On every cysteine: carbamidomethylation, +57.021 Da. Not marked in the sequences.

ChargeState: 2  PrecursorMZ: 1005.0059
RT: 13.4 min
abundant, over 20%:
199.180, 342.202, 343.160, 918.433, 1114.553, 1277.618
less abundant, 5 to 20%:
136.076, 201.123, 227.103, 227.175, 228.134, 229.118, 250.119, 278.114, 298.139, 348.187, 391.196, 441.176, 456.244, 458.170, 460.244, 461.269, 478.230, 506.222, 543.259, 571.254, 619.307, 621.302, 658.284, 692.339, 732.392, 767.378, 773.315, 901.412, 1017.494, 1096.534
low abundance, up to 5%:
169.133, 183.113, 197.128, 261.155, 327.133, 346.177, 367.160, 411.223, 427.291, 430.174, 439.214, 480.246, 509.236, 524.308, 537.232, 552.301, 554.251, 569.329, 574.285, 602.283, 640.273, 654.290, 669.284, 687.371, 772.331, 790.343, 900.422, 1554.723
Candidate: IIDINYYPVPEACLSNK - very strong, 99%
Mods: only the fixed ones
Chemical formula: C91H141N21O28S
Monoisotopic mass: 2007.9976 Da
Intensity explained: 84%
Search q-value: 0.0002
Neutral mass: 2007.997 Da
Interpreted peaks: immonium Y = 136.076, internal-PV-CO = 169.133, internal-LS-H2O = 183.113, internal-PV = 197.128, a2 = 199.180, internal-LS = 201.123, internal-PE = 227.103, b2 = 227.175, internal-IN = 228.134, internal-ID = 229.118, internal-NY-CO = 250.119, y2 = 261.155, internal-NY = 278.114, internal-PEA = 298.139, internal-YY = 327.133, b3 = 342.202, internal-DIN = 343.160, y3 = 348.187, internal-INY = 391.196, internal-NYY = 441.176, internal-IDIN = 456.244, internal-PEAC = 458.170, y4 = 461.269, internal-DINY = 506.222, b5-NH3 = 552.301, b5 = 569.329, internal-PEACL = 571.254, y5 = 621.302, internal-PVPEAC = 654.290, internal-PEACLS = 658.284, y6 = 692.339, b6 = 732.392, y8-H2O = 900.422, y8-NH3 = 901.412, y8 = 918.433, y9 = 1017.494, y10-H2O = 1096.534, y10 = 1114.553, y11 = 1277.618, y13 = 1554.723

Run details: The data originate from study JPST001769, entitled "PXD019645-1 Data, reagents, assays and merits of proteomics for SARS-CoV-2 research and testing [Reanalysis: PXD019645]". The data also served to build spectral libraries for DIA and PRM assays of SARS-CoV-2 proteins. Cell line proteomes, likely fractionated for deep coverage and in part stable isotope labelled; LC-MS/MS on Orbitrap Fusion Lumos; reprocessed with MaxQuant. Digestion protease: trypsin. The instrument was Orbitrap Fusion Lumos.